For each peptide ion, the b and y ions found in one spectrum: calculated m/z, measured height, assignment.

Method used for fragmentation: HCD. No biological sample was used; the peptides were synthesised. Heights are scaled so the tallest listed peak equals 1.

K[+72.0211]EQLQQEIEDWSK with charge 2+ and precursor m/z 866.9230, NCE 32
[330.166, 1.000] (b2)
[234.145, 0.916] (y2)
[147.113, 0.890] (y1)
[458.225, 0.648] (b3)
[571.309, 0.440] (b4)
[535.251, 0.372] (y4)
[664.294, 0.301] (y5)
[420.224, 0.284] (y3)
[777.378, 0.245] (y6)
[906.420, 0.204] (y7)
[1162.537, 0.165] (y9)
[517.743, 0.144] (y8++)
[389.193, 0.138] (y6++)
[699.367, 0.109] (b5)
[793.870, 0.079] (b12++)
[1069.552, 0.037] (b8)
[702.344, 0.030] (y11++)
[1198.595, 0.026] (b9)
[1313.622, 0.021] (b10)
[1275.622, 0.017] (y10)
[750.354, 0.015] (b11++)

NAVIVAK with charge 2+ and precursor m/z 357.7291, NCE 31
[147.113, 1.000] (y1)
[430.302, 0.353] (y4)
[529.371, 0.271] (y5)
[186.087, 0.189] (b2)
[218.150, 0.180] (y2)
[317.218, 0.173] (y3)
[600.408, 0.068] (y6)
[285.156, 0.051] (b3)
[497.308, 0.042] (b5)
[398.240, 0.024] (b4)
[215.655, 0.022] (y4++)

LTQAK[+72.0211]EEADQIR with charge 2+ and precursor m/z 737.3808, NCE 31
[175.119, 1.000] (y1)
[860.411, 0.360] (y7)
[1131.564, 0.355] (y9)
[1060.527, 0.196] (y8)
[414.235, 0.192] (b4)
[215.139, 0.168] (b2)
[602.326, 0.162] (y5)
[288.203, 0.142] (y2)
[731.368, 0.136] (y6)
[343.198, 0.113] (b3)
[1259.623, 0.107] (y10)
[416.262, 0.088] (y3)
[366.188, 0.082] (y6++)
[680.839, 0.070] (y11++)
[630.315, 0.062] (y10++)
[531.289, 0.034] (y4)
[614.351, 0.020] (b5)

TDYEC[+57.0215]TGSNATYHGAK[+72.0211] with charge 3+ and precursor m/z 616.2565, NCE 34
[290.171, 1.000] (y2)
[750.788, 0.412] (b13++)
[873.357, 0.368] (y15++)
[779.299, 0.285] (b14++)
[814.818, 0.265] (b15++)
[110.071, 0.162] (y1++)
[217.082, 0.116] (b2)

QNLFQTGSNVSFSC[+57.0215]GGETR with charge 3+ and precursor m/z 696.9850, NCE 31
[1000.415, 1.000] (y9)
[766.315, 0.724] (y7)
[913.383, 0.512] (y8)
[519.252, 0.498] (y5)
[175.119, 0.492] (y1)
[679.283, 0.428] (y6)
[679.294, 0.428] (y13++)
[340.145, 0.266] (y6++)
[243.109, 0.213] (b2)
[457.195, 0.211] (y8++)
[356.193, 0.197] (b3)
[990.464, 0.173] (b9)
[1099.484, 0.159] (y10)
[503.261, 0.149] (b4)
[631.320, 0.123] (b5)
[462.231, 0.115] (y4)
[876.421, 0.102] (b8)
[383.661, 0.078] (y7++)
[789.389, 0.069] (b7)
[1089.532, 0.037] (b10)
[732.367, 0.029] (b6)
[500.711, 0.018] (y9++)
[1213.527, 0.009] (y11)

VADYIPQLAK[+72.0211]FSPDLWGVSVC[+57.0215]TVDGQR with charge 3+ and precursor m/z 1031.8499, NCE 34
[360.199, 1.000] (y3)
[286.140, 0.524] (b3)
[449.203, 0.311] (b4)
[1177.563, 0.229] (y11)
[475.226, 0.223] (y4)
[175.119, 0.207] (y1)
[675.342, 0.202] (y6)
[562.287, 0.153] (b5)
[171.113, 0.123] (b2)
[574.294, 0.113] (y5)
[1171.636, 0.058] (b10)
[900.483, 0.057] (b8)
[787.398, 0.056] (b7)
[303.178, 0.042] (y2)
[971.520, 0.037] (b9)
[1405.736, 0.023] (b12)
[1318.704, 0.022] (b11)
[1730.900, 0.020] (b15)
[659.340, 0.014] (b6)

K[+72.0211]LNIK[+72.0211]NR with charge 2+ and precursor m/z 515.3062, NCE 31
[716.405, 1.000] (y5)
[489.278, 0.286] (y3)
[829.489, 0.255] (y6)
[428.250, 0.202] (b3)
[314.207, 0.191] (b2)
[602.362, 0.172] (y4)
[289.162, 0.127] (y2)
[175.119, 0.111] (y1)
[541.334, 0.052] (b4)
[741.451, 0.009] (b5)
[271.171, 0.006] (b4++)
[415.248, 0.004] (y6++)
[371.229, 0.001] (b5++)
[301.685, 0.001] (y4++)
[358.706, 0.001] (y5++)

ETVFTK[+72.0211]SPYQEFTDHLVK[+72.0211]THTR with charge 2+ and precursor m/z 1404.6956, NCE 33
[1063.601, 1.000] (y8)
[714.389, 0.567] (y5)
[1943.961, 0.476] (y15)
[972.484, 0.399] (y15++)
[813.458, 0.389] (y6)
[514.273, 0.385] (y4)
[1016.000, 0.319] (y16++)
[1426.744, 0.295] (y11)
[926.542, 0.285] (y7)
[1279.675, 0.265] (y10)
[413.226, 0.224] (y3)
[175.119, 0.199] (y1)
[330.166, 0.198] (b3)
[1555.786, 0.185] (y12)
[276.167, 0.143] (y2)
[1178.628, 0.142] (y9)
[231.098, 0.127] (b2)
[477.234, 0.100] (b4)
[1116.058, 0.092] (y17++)
[1683.845, 0.085] (y13)
[1846.908, 0.073] (y14)
[1166.582, 0.071] (y18++)
[778.397, 0.064] (y12++)
[778.398, 0.064] (b6)
[1240.116, 0.060] (y19++)
[1289.651, 0.058] (y20++)
[578.282, 0.055] (b5)
[842.426, 0.052] (y13++)
[923.958, 0.045] (y14++)

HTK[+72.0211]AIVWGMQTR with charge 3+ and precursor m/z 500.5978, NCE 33
[592.287, 1.000] (y5)
[778.366, 0.837] (y6)
[510.267, 0.557] (b4)
[623.351, 0.539] (b5)
[175.119, 0.355] (y1)
[535.266, 0.336] (y4)
[877.435, 0.335] (y7)
[722.420, 0.258] (b6)
[404.225, 0.143] (y3)
[439.221, 0.142] (y7++)
[439.230, 0.142] (b3)
[239.114, 0.110] (b2)
[220.119, 0.097] (b3++)
[255.637, 0.088] (b4++)
[276.167, 0.050] (y2)
[312.179, 0.038] (b5++)
[389.687, 0.036] (y6++)
[268.136, 0.017] (y4++)

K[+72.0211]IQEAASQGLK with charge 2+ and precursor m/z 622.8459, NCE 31
[931.484, 1.000] (y9)
[314.207, 0.500] (b2)
[803.426, 0.407] (y8)
[674.383, 0.339] (y7)
[603.346, 0.264] (y6)
[532.309, 0.171] (y5)
[1044.568, 0.163] (y10)
[317.218, 0.143] (y3)
[442.266, 0.141] (b3)
[147.113, 0.098] (y1)
[571.309, 0.072] (b4)
[493.251, 0.045] (b9++)
[466.246, 0.044] (y9++)
[642.346, 0.043] (b5)
[445.277, 0.041] (y4)
[260.197, 0.035] (y2)
[985.495, 0.023] (b9)
[800.415, 0.014] (b7)
[337.695, 0.007] (y7++)
[928.473, 0.004] (b8)
[549.793, 0.003] (b10++)
[400.711, 0.002] (b7++)

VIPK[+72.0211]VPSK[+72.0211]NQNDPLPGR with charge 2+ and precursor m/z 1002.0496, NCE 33
[1394.702, 1.000] (y12)
[539.330, 0.667] (y5)
[329.193, 0.191] (y3)
[1493.771, 0.132] (y13)
[896.458, 0.098] (y8)
[1010.501, 0.059] (y9)
[895.973, 0.057] (y15++)
[1790.940, 0.048] (y15)
[697.855, 0.047] (y12++)
[175.119, 0.040] (y1)
[1297.650, 0.036] (y11)
[747.389, 0.025] (y13++)
[510.329, 0.024] (b4)
[213.160, 0.023] (b2)
[1693.887, 0.019] (y14)
[768.400, 0.018] (y7)
[1210.617, 0.015] (y10)
[232.140, 0.012] (y2)
[654.357, 0.011] (y6)
[442.277, 0.011] (y4)
[609.397, 0.009] (b5)
[554.324, 0.006] (b9++)